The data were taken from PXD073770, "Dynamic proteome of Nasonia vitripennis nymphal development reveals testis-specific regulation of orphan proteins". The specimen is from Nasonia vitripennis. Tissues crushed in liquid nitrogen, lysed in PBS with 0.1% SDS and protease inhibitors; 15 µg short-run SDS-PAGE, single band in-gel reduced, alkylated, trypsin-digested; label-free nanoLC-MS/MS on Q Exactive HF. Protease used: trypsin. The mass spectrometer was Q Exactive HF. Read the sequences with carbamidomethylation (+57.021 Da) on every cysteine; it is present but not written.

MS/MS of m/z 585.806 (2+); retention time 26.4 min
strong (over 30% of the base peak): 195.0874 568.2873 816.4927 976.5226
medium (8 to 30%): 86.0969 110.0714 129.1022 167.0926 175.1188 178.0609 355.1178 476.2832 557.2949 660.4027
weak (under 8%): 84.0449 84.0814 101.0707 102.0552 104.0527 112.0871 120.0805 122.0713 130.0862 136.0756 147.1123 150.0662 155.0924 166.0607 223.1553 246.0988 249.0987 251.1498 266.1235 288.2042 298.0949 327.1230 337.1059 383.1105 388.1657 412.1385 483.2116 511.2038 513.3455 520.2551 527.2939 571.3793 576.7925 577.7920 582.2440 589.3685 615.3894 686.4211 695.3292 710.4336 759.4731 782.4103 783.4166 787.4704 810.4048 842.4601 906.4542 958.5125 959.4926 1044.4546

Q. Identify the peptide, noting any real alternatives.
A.
- GHCGVAISTIR	99%

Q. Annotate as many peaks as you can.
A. 195.0874 -> b2, 976.5226 -> y9, 816.4927 -> y8, 167.0926 -> a2, 660.4027 -> y6, 355.1178 -> b3, 110.0714 -> imm H, 175.1188 -> y1, 86.0969 -> imm L/I, 476.2832 -> y4, 557.2949 -> y10^2, 589.3685 -> y5, 759.4731 -> y7, 511.2038 -> b5, 483.2116 -> a5, 412.1385 -> b4, 582.2440 -> b6, 337.1059 -> b3-H2O, 959.4926 -> y9-NH3, 958.5125 -> y9-H2O, 288.2042 -> y2, 298.0949 -> internal HC, 695.3292 -> b7, 327.1230 -> a3, 388.1657 -> internal CGVA, 112.0871 -> imm R-NH3

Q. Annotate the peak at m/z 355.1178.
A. mz=355.1178; ion=b3; description=the first 3 residues (GHC), charge 1+

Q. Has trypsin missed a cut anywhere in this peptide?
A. No site was missed.